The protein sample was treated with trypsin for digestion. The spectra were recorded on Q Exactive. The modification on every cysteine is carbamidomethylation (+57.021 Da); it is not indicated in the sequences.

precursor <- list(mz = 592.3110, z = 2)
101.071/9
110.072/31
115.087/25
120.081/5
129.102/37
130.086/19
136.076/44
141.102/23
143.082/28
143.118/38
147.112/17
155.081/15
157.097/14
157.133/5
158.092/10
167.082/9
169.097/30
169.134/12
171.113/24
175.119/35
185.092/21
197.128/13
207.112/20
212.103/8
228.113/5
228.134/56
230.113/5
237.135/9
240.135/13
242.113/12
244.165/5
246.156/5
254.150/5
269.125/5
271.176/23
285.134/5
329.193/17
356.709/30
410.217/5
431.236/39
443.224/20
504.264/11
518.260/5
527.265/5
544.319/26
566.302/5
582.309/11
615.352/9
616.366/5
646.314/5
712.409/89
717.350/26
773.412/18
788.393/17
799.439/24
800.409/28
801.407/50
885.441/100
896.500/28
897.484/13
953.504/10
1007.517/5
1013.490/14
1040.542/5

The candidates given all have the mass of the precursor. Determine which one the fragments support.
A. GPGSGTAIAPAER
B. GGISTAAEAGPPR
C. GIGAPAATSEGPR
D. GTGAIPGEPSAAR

It is C, GIGAPAATSEGPR.

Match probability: 0.90
Interpreted peaks: 143.118 a(2) | 158.092 y(1)-NH3 | 171.113 b(2) | 175.119 y(1) | 228.134 b(3) | 240.135 int(APA) | 329.193 y(3) | 443.224 y(9)^2 | 646.314 y(6) | 717.350 y(7) | 788.393 y(8) | 885.441 y(9)
Likely interfering peptide: AASGPSPALGGAAR, charge 2, m/z 591.81; its peaks: 143.082 b(2) | 230.113 b(3) | 246.156 y(2) | 431.236 y(5) | 544.319 y(6) | 615.352 y(7) | 712.409 y(8) | 799.439 y(9) | 1040.542 y(12)